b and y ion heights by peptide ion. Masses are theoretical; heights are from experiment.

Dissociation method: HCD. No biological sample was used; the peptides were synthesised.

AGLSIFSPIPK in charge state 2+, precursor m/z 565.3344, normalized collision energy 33
129.066  50 [b(2)]
147.113  60 [y(1)]
242.150  210 [b(3)]
244.166  1000 [y(2)]
329.182  210 [b(4)]
357.250  20 [y(3)]
401.247  20 [y(7)^2+]
442.266  20 [b(5)]
454.302  240 [y(4)]
541.334  280 [y(5)]
688.403  700 [y(6)]
801.487  290 [y(7)]
888.519  560 [y(8)]
1001.603  20 [y(9)]
1058.625  20 [y(10)]

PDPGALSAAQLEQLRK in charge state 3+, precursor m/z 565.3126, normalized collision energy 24
213.087  300 [b(2)]
551.282  11 [b(6)]
572.328  33 [y(10)^2+]
628.870  44 [y(11)^2+]
664.388  22 [y(12)^2+]
673.399  11 [y(5)]
692.899  78 [y(13)^2+]
741.425  1000 [y(14)^2+]
774.412  89 [b(15)^2+]
786.483  11 [y(6)]
798.939  111 [y(15)^2+]
908.447  67 [b(10)]

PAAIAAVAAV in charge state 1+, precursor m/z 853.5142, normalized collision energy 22
240.134  50 [b(3)]
353.218  180 [b(4)]
424.255  230 [b(5)]
430.266  10 [y(5)]
495.293  650 [b(6)]
501.303  50 [y(6)]
594.361  1000 [b(7)]
614.387  20 [y(7)]
665.398  930 [b(8)]
736.435  770 [b(9)]

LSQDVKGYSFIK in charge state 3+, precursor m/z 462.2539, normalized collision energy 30
147.113  200 [y(1)]
201.123  90 [b(2)]
260.197  80 [y(2)]
407.265  30 [y(3)]
421.742  90 [y(7)^2+]
444.209  40 [b(4)]
471.276  100 [y(8)^2+]
494.297  60 [y(4)]
528.790  90 [y(9)^2+]
592.819  110 [y(10)^2+]
636.335  1000 [y(11)^2+]
657.361  30 [y(5)]
714.382  370 [y(6)]
842.477  190 [y(7)]
941.545  90 [y(8)]
1056.572  120 [y(9)]
1125.557  30 [b(10)]

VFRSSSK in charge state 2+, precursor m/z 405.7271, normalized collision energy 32
147.113  730 [y(1)]
234.145  190 [y(2)]
247.144  50 [b(2)]
321.177  40 [y(3)]
356.193  160 [y(6)^2+]
403.245  170 [b(3)]
408.209  90 [y(4)]
490.277  70 [b(4)]
564.310  390 [y(5)]
577.309  370 [b(5)]
664.341  620 [b(6)]
711.378  1000 [y(6)]

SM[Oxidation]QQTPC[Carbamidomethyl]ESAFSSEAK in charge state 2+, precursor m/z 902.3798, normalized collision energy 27
147.113  10 [y(1)]
218.150  30 [y(2)]
235.075  120 [b(2)]
347.193  20 [y(3)]
363.133  110 [b(3)]
434.225  40 [y(4)]
491.192  120 [b(4)]
521.257  80 [y(5)]
592.240  180 [b(5)]
606.764  70 [y(11)^2+]
657.288  20 [y(12)^2+]
668.325  70 [y(6)]
739.362  40 [y(7)]
785.346  60 [y(14)^2+]
826.394  70 [y(8)]
955.437  30 [y(9)]
1115.467  40 [y(10)]
1212.520  1000 [y(11)]
1313.568  290 [y(12)]
1441.626  80 [y(13)]
1569.685  30 [y(14)]